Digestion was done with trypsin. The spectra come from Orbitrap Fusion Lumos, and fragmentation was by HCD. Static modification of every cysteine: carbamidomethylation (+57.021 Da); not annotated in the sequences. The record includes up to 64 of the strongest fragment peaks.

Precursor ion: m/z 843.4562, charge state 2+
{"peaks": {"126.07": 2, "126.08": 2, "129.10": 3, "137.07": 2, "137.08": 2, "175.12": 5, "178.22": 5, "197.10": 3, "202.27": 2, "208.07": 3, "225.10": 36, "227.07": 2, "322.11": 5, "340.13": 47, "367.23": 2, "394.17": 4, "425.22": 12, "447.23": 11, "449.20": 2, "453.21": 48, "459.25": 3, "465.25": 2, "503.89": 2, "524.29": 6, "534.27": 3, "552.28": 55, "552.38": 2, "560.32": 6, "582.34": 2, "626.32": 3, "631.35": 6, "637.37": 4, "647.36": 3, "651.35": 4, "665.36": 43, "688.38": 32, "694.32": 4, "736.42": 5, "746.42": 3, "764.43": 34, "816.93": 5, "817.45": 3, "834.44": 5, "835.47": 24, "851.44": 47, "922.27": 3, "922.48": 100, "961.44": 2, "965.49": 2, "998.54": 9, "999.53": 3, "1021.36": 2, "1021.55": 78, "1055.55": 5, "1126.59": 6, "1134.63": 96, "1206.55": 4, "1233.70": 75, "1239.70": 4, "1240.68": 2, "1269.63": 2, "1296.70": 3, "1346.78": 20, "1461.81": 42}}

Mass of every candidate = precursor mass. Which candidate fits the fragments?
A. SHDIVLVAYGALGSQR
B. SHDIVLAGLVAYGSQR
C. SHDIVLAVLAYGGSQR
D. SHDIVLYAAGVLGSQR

A
Match counts for b and y ions: 22 for A, 14 for B, 16 for C and 16 for D.

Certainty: confident
Ions assigned: y1 at 175.12, a2 at 197.10, b2 at 225.10, b3-H2O at 322.11, b3 at 340.13, a4 at 425.22, y4 at 447.23, b4 at 453.21, internal HDIV at 465.25, a5 at 524.29, b5-H2O at 534.27, b5 at 552.28, y5 at 560.32, y6 at 631.35, a6 at 637.37, b6-H2O at 647.36, b6 at 665.36, y7 at 688.38, b7-H2O at 746.42, b7 at 764.43, b8-H2O at 817.45, b8 at 835.47, y8 at 851.44, y9 at 922.48, y10 at 1021.55, b10 at 1055.55, b11 at 1126.59, y11 at 1134.63, y12 at 1233.70, b13 at 1296.70, y13 at 1346.78, y14 at 1461.81